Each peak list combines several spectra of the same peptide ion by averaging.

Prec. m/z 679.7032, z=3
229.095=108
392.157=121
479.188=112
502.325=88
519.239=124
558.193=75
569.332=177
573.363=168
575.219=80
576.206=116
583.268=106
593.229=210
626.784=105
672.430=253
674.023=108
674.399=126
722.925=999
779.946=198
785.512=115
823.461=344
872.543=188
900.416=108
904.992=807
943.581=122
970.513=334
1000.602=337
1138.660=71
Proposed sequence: PMYSNPPLHGASIVATILR 99%
PTMs: none
Elemental formula: C92H149N25O25S
Monoisotopic mass: 2036.0877 Da
Cleavages seen: 14 of 18
Residues whose order the peaks leave open: P7-L8, T16-R19
Peak annotations: 502.33 [y4] | 573.36 [y5] | 672.43 [y6] | 785.51 [y7] | 872.54 [y8] | 943.58 [y9] | 1000.60 [y10] | 569.33 [y11^2+] | 674.40 [y13^2+] | 722.93 [y14^2+] | 779.95 [y15^2+] | 823.46 [y16^2+] | 904.99 [y17^2+] | 970.51 [y18^2+] | 229.10 [b2] | 392.16 [b3] | 479.19 [b4] | 593.23 [b5] | 900.42 [b8] | 519.24 [b9^2+] | 583.27 [b11^2+] | 626.78 [b12^2+] | 575.22 [b5-18] | 576.21 [b5-17] | 674.02 [precursor-17^3+]

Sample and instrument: Source organism: Zea mays. The fragments were produced by CID.